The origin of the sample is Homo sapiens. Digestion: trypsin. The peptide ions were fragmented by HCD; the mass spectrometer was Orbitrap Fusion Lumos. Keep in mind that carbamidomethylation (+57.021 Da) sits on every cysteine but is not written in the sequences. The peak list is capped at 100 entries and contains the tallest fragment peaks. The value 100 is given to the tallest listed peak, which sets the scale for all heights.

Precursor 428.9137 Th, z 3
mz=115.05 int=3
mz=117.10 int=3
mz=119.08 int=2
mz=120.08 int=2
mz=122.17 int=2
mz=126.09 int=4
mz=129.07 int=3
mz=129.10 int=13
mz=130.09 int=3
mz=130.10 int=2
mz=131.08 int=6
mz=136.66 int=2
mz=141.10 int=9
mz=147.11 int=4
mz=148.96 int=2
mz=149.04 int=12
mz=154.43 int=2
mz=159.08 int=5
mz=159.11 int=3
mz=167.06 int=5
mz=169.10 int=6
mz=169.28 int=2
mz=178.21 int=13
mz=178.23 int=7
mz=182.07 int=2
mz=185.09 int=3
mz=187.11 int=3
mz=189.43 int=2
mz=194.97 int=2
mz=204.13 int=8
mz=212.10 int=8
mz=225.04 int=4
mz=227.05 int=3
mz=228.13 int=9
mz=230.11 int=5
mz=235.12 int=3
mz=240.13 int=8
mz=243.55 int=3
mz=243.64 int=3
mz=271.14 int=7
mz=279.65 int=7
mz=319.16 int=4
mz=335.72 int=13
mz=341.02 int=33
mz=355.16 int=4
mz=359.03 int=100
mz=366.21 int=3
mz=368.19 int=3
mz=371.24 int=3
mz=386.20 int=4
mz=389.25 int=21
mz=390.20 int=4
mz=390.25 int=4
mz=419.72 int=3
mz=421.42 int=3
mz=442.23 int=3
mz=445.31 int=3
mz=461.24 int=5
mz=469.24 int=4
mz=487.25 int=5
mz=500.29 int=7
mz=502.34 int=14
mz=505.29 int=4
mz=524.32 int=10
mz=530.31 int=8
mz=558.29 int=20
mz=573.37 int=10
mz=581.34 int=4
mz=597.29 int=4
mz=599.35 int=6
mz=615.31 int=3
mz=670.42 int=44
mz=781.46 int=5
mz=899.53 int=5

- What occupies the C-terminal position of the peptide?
  K, that is, lysine.

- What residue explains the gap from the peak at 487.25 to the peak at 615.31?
  The match is glutamine (Q): gap 128.06, residue mass 128.06.

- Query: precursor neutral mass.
  By the relation M = (m/z − 1.00728) × 3, M is 1283.719 Da.

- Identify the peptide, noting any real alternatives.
  ASVQTQPAIK(gg)K
Assignment confidence: firm

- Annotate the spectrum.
  y_1-H2O 129.10, y_1-NH3 130.09, a_2 131.08, y_1 147.11, b_2 159.08, b_3-H2O 240.13, y_5^2 335.72, b_4-H2O 368.19, y_2-H2O 371.24, b_4 386.20, y_2 389.25, b_5-H2O 469.24, b_5 487.25, y_3 502.34, y_8-H2O^2 505.29, internal-PAIK(gg) 524.32, y_4 573.37, b_6-H2O 597.29, b_6 615.31, y_5 670.42, y_6-NH3 781.46, y_7 899.53

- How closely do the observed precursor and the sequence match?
  The deviation from the calculated m/z of 428.9139 is -0.4 ppm.

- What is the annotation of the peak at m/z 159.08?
  mz=159.08; ion=b_2; description=the first 2 residues (AS), charge 1+

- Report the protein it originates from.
  BRCA1-associated RING domain protein 1 (BARD1, Q99728), residues 161 to 171.

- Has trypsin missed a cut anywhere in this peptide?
  No, none.